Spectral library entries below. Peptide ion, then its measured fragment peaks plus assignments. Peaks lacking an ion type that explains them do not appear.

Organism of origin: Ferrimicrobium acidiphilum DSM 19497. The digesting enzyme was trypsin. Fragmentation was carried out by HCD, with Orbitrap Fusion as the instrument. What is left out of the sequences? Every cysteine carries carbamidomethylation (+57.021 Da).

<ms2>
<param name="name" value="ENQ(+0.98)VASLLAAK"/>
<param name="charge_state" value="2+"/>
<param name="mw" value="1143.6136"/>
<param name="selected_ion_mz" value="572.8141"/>
<MZ>129.102 130.086 147.112 159.076 171.112 201.123 216.098 218.150 226.082 227.066 229.118 244.093 272.161 289.187 314.208 355.125 371.228 373.136 385.245 402.272 442.268 454.194 472.203 515.356 525.230 564.298 602.388 655.414 673.425 772.493 883.526 901.536 1015.578</MZ>
<rel>18 13 44 11 22 42 33 74 183 26 13 129 21 144 13 295 14 115 45 104 26 81 16 74 23 10 335 23 1000 351 32 206 12</rel>
<annotation>"y1-H2O" "y1-NH3" "y1" "AS internal" "VA internal" "y2-NH3" "a2" "y2" "b2-H2O" "b2-NH3" "Q(+0.98)V internal" "b2" "y3-NH3" "y3" "SLL internal" "b3-H2O" "VASL internal" "b3" "y4-NH3" "y4" "y9-H2O²⁺" "b4-H2O" "b4" "y5" "b5-H2O" "precursor-NH3²⁺" "y6" "y7-H2O" "y7" "y8" "y9-H2O" "y9" "y10"</annotation>
</ms2>
How sure: 99%